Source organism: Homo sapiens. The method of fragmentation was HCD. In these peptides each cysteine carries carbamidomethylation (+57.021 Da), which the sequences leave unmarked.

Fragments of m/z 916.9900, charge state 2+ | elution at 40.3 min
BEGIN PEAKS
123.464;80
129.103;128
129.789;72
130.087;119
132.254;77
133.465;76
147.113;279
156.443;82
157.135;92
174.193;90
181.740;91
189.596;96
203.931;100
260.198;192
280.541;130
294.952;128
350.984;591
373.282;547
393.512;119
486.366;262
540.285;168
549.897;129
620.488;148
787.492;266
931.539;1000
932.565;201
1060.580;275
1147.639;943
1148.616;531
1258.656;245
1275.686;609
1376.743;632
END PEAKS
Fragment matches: [(147.113, "y1 +K"), (260.198, "y2 +L"), (373.282, "y3 +L"), (486.366, "y4 +I"), (787.492, "y7 +DSV"), (931.539, "y9 +GS"), (1060.580, "y10 +E"), (1147.639, "y11 +S"), (1275.686, "y12 +Q"), (1376.743, "y13 +T"), (129.103, "y1-H2O"), (130.087, "y1-NH3"), (1258.656, "y12-NH3"), (540.285, "b6-H2O"), (157.135, "a2")]
Plausible peptides: {"LAASNTQSEGSDSVILLK": 0.99}
Mods: none
Formula: C77H133N21O30
Calculated monoisotopic mass: 1831.9527 Da
Precursor mass error: +6.9 ppm
Explained intensity: 68%
Protein's organism: Homo sapiens
Precursor neutral mass: 1831.965 Da
Order taken from the database: L1-N5, G10-S11, D12-V14